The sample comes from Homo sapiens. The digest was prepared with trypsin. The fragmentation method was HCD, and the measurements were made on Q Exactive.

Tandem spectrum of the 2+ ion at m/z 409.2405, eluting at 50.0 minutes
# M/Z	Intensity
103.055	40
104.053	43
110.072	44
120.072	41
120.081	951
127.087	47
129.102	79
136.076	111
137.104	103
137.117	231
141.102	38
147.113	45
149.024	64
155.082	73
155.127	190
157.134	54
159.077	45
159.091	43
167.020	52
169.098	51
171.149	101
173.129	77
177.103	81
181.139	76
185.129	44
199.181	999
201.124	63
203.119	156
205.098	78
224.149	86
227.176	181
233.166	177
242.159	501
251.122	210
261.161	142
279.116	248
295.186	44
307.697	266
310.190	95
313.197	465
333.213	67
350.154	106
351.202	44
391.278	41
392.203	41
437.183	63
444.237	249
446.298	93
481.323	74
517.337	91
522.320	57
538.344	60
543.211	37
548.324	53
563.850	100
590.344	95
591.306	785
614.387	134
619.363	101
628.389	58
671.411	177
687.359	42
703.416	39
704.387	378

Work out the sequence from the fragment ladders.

For the precursor at m/z 409.2405 in charge state 2+, the neutral mass is 816.466 Da.

Reading from the C-terminal end, the y series starts at water plus a proton (19.018):
y1 155.127: +136.109 = K(+8.01)
y2 242.159: +87.032 = S
y3 313.197: +71.038 = A
y4 444.237: +131.040 = M
y5 591.306: +147.069 = F
y6 704.387: +113.081 = L/I
From the end of the y ladder to the whole peptide (MH+): 113.09 = L/I

The peptide comes out as IIFMASK[Label:13C(6)15N(2)], calculated mass 816.466 Da. These steps cannot tell L from I.

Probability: 99%
Fragment assignments: 199.181 is a2, 120.081 is imm(F), 591.306 is y5, 242.159 is y2, 313.197 is y3, 704.387 is y6, 444.237 is y4, 279.116 is int. FM, 137.117 is y1-H2O, 251.122 is int. FM-CO, 155.127 is y1, 227.176 is b2, 233.166 is int. IF-CO, 261.161 is int. IF, 350.154 is int. FMA, 224.149 is y2-H2O, 437.183 is int. FMAS, 159.077 is int. AS, 295.186 is y3-H2O, 104.053 is imm(M), 687.359 is y6-NH3, 392.203 is int. IFM